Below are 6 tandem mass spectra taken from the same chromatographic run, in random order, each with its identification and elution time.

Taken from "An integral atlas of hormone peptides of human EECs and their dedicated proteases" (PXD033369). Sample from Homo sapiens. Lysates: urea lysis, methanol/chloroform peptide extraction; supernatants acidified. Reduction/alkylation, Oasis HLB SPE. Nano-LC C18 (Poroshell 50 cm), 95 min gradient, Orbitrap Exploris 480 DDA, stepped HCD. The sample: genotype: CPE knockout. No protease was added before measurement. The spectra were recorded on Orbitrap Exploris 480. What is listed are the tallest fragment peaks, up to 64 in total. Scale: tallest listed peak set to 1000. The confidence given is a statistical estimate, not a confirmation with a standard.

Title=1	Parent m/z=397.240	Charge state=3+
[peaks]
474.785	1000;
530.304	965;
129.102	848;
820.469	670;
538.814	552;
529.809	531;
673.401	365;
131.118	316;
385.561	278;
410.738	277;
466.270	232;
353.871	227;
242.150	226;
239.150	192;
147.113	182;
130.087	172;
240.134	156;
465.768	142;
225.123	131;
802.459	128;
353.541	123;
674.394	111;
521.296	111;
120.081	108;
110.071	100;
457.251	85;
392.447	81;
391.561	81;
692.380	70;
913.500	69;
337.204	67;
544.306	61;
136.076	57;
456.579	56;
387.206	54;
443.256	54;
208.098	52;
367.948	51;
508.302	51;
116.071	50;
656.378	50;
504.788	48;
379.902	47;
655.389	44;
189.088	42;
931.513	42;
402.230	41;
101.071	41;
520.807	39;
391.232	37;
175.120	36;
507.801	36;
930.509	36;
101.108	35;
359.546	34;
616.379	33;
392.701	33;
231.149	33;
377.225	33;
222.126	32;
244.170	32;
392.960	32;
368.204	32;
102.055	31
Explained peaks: y8²⁺ (474.785) | y9-NH3²⁺ (530.304) | y1-H2O (129.102) | y7 (820.469) | y9²⁺ (538.814) | y9-H2O²⁺ (529.809) | y6 (673.401) | y7²⁺ (410.738) | y8-NH3²⁺ (466.270) | b2 (242.150) | y1 (147.113) | y1-NH3 (130.087) | b2-NH3 (225.123) | y7-H2O (802.459) | imm. F (120.081) | b8-NH3²⁺ (457.251) | prec-NH3³⁺ (391.561) | y6²⁺ (337.204) | y6-NH3 (656.378) | y6-H2O (655.389) | b8 iso1 (931.513) | imm. Q (101.071) | b8 (930.509) | imm. K (101.108) | y9³⁺ (359.546) | y5 (616.379) | y4²⁺ (244.170) | imm. E (102.055)
Candidate: IQKFGERALK, probability 99%
Eluted at 18.4 min

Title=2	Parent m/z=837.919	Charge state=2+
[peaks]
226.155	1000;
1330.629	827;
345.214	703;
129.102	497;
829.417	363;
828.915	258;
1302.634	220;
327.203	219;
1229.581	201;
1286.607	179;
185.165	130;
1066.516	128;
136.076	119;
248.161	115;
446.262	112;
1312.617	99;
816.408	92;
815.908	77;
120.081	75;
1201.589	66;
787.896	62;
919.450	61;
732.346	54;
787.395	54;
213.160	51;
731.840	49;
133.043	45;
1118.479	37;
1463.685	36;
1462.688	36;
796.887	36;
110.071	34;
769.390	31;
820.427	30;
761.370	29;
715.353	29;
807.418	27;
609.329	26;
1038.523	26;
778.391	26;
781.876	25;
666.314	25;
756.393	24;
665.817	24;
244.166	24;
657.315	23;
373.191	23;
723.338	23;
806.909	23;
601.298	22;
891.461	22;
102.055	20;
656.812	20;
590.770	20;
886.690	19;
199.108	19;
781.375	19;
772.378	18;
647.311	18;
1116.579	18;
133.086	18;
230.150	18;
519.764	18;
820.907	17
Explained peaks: int. PK (226.155) | b11 (1330.629) | y3 (345.214) | prec-H2O²⁺ iso1 (829.417) | prec-H2O²⁺ (828.915) | a11 (1302.634) | y3-H2O (327.203) | b10 (1229.581) | a2 (185.165) | b9 (1066.516) | imm. Y (136.076) | y2 (248.161) | y4 (446.262) | b11-H2O (1312.617) | imm. F (120.081) | a10 (1201.589) | b8 (919.450) | y12²⁺ iso1 (732.346) | b2 (213.160) | y12²⁺ (731.840) | imm. C(cam) (133.043) | y12 iso1 (1463.685) | y12 (1462.688) | b13-H2O²⁺ (769.390) | b6 (715.353) | y5 (609.329) | a9 (1038.523) | b13²⁺ (778.391) | y13²⁺ iso1 (781.876) | b11²⁺ iso1 (666.314) | y6 (756.393) | b11²⁺ (665.817) | b11-H2O²⁺ iso1 (657.315) | b3 (373.191) | y12-NH3²⁺ (723.338) | y1-H2O (102.055) | b11-H2O²⁺ (656.812) | int. TP (199.108) | y13²⁺ (781.375) | b7 (772.378) | y9 (1116.579) | y2-H2O (230.150)
Candidate: LVC(cam)GERGFFYTPKT, probability 99%
Eluted at 87.6 min

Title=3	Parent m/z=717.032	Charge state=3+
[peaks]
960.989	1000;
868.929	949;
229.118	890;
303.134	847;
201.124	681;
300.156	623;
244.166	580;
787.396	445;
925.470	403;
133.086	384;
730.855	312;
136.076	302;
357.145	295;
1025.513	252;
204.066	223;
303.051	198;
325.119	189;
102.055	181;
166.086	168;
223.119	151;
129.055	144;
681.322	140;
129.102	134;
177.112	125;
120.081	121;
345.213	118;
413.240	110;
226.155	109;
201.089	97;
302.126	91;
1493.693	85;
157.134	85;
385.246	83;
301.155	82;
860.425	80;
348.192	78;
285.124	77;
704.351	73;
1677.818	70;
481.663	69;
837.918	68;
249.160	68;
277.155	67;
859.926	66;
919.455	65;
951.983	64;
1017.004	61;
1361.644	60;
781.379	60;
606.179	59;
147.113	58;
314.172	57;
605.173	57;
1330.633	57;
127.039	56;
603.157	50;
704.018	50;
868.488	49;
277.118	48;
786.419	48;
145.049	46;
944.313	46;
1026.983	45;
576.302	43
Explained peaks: y16²⁺ (960.989) | y14²⁺ (868.929) | b2 (229.118) | a2 (201.124) | b3 (300.156) | y2 (244.166) | y13²⁺ (787.396) | y15²⁺ (925.470) | y12²⁺ (730.855) | imm. Y (136.076) | y17²⁺ (1025.513) | imm. E (102.055) | y11²⁺ (681.322) | y1-H2O (129.102) | imm. F (120.081) | y3 (345.213) | b4 (413.240) | y2-H2O (226.155) | int. EA (201.089) | a4 (385.246) | y14-H2O²⁺ iso1 (860.425) | int. ALY (348.192) | int. LY-CO (249.160) | int. LY (277.155) | y14-H2O²⁺ (859.926) | y16-H2O²⁺ (951.983) | y17-NH3²⁺ (1017.004) | y11 (1361.644) | y1 (147.113) | int. EAL (314.172) | b5 (576.302)
Candidate: VEALYLVC(cam)GERGFFYTPK, probability 99%
Eluted at 80.8 min

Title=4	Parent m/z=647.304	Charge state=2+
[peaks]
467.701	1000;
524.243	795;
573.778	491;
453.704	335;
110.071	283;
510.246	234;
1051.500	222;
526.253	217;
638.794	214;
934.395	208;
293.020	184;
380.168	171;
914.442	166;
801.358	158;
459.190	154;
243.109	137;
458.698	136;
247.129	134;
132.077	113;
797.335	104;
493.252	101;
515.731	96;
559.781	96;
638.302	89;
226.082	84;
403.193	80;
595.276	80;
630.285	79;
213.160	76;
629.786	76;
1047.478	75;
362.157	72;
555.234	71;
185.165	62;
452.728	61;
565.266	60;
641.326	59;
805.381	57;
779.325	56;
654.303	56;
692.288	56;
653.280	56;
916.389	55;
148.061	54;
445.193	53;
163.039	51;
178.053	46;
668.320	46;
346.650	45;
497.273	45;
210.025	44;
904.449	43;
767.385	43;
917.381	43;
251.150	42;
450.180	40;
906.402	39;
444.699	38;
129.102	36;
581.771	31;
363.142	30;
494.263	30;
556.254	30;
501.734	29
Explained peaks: b8²⁺ (467.701) | b9²⁺ (524.243) | b10²⁺ (573.778) | imm. H (110.071) | y9 (1051.500) | y9²⁺ (526.253) | prec-NH3²⁺ (638.794) | b8 (934.395) | b3 (380.168) | y8 (914.442) | y7 (801.358) | b8-NH3²⁺ (459.190) | b2 (243.109) | b8-H2O²⁺ (458.698) | y2 (247.129) | b7 (797.335) | b4 (493.252) | b9-NH3²⁺ (515.731) | prec-H2O²⁺ (638.302) | b2-NH3 (226.082) | int. LV (213.160) | b9 (1047.478) | b3-H2O (362.157) | int. LV-CO (185.165) | b10-NH3²⁺ (565.266) | y6 (641.326) | b7-H2O (779.325) | b6-H2O (692.288) | b5 (653.280) | b8-H2O (916.389) | y1 (148.061) | b6-H2O²⁺ (346.650) | y4 (497.273) | int. HL (251.150) | a8 (906.402) | y10-NH3²⁺ (581.771) | b3-NH3 (363.142)
Candidate: NQHLC(cam)GSHLVE, probability 99%
Eluted at 23.9 min

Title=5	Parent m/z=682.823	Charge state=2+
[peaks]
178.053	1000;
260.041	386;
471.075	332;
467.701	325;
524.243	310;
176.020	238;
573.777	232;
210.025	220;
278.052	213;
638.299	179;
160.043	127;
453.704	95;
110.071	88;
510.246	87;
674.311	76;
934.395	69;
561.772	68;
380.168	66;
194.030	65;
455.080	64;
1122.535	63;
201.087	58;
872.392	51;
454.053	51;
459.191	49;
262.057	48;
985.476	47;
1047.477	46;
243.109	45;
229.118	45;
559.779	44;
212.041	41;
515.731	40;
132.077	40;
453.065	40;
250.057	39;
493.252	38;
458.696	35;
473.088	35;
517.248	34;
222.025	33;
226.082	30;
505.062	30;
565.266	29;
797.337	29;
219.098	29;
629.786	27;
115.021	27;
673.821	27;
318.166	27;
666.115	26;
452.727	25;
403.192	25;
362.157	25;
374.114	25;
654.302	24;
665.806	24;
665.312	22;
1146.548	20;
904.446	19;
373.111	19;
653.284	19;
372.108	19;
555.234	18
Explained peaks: b8²⁺ (467.701) | b9²⁺ (524.243) | b10²⁺ (573.777) | b11²⁺ (638.299) | imm. H (110.071) | prec-NH3²⁺ (674.311) | b8 (934.395) | y10²⁺ (561.772) | b3 (380.168) | y10 (1122.535) | y2-H2O (201.087) | y8 (872.392) | b8-NH3²⁺ (459.191) | y9 (985.476) | b9 (1047.477) | b2 (243.109) | b9-NH3²⁺ (515.731) | b4 (493.252) | b8-H2O²⁺ (458.696) | b2-NH3 (226.082) | b10-NH3²⁺ (565.266) | b7 (797.337) | y2 (219.098) | b11-NH3²⁺ (629.786) | prec-H2O²⁺ (673.821) | y3 (318.166) | b3-H2O (362.157) | b10 (1146.548) | b5 (653.284)
Candidate: NQHLC(cam)GSHLVEA, probability 99%
Eluted at 37.1 min

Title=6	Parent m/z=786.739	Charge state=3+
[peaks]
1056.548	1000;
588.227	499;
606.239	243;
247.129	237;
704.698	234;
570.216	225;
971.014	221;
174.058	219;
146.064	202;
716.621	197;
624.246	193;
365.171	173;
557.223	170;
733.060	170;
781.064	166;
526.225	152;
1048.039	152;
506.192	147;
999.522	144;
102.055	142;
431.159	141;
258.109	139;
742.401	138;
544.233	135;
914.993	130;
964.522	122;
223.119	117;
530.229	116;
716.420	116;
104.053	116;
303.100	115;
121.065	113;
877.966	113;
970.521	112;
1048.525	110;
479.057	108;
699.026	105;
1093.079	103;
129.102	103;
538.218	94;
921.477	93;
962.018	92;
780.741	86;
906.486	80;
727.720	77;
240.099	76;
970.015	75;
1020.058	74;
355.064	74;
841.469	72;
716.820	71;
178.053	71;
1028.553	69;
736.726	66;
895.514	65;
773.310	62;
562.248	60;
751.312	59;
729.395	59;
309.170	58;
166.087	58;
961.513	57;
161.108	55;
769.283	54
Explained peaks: b19²⁺ (1056.548) | y2 (247.129) | b17²⁺ (971.014) | b1 (174.058) | a1 (146.064) | prec-NH3³⁺ (781.064) | b19-NH3²⁺ (1048.039) | b18²⁺ (999.522) | imm. E (102.055) | b3 (431.159) | int. EQ (258.109) | y17²⁺ (914.993) | y18²⁺ (964.522) | b4 (530.229) | imm. M (104.053) | b2 (303.100) | b15²⁺ (877.966) | y20²⁺ (1093.079) | b16²⁺ (921.477) | b17-H2O²⁺ (962.018) | prec-H2O³⁺ (780.741) | y17-NH3²⁺ (906.486) | int. EQ-H2O (240.099) | y19-NH3²⁺ (1020.058) | y19²⁺ (1028.553) | b6 (773.310)
Candidate: (ac)-MEQVNELKEKGNKALSVGNID, probability 99%
Eluted at 65.0 min